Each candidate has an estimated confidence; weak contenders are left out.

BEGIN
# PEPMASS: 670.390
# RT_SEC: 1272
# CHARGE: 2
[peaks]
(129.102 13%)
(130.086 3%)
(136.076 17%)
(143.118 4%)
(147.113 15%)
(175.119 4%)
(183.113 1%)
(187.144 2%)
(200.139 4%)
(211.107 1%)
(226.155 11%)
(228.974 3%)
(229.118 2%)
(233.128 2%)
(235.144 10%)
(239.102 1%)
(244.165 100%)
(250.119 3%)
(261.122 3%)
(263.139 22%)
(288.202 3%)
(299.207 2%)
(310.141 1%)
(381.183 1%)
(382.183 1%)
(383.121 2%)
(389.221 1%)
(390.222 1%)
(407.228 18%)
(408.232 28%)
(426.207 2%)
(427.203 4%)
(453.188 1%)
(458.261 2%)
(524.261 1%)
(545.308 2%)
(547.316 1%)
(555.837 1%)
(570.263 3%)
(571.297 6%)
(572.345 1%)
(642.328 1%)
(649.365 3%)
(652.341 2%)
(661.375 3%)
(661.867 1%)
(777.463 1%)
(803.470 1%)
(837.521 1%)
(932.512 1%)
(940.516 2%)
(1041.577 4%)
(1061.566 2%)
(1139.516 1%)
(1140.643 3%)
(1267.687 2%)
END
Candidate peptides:
#1 GKITYKPLYTR, fairly confident, 85%
Neutral mass: 1338.765 Da
Ion assignments: y1 (175.119); y5 (649.365); y6 (777.463); y7 (940.516); y8 (1041.577); b3 (299.207); b5-H2O (545.308); precursor-H2O²⁺ (661.375); precursor-NH3²⁺ (661.867); imm Y (136.076)

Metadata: The proteins had been digested by trypsin. The measurements used Orbitrap Exploris 480 as the mass spectrometer and HCD for fragmentation.